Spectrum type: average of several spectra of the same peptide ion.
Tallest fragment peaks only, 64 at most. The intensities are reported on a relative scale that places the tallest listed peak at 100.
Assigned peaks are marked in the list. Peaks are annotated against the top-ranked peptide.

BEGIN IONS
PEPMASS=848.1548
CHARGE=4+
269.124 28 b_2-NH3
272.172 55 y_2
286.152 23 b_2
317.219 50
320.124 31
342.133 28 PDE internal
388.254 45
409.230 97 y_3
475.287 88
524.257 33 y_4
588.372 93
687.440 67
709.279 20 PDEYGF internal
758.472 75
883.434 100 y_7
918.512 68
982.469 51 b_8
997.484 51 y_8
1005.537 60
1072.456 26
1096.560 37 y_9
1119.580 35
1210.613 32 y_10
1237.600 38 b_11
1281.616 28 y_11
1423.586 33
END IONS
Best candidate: ERPPTTWNLAAPDEYGFYANVNPYVDHPR
Chance of being right: 90%
Molecular formula: C155H217N41O46; Share of listed intensity explained: 48%; Bond coverage: 11 of 28; Source protein: Protein-methionine-sulfoxide reductase catalytic subunit MsrP (msrP, P76342); Position in protein: 261-289

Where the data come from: Source species: Escherichia coli. Peptides were fragmented with HCD.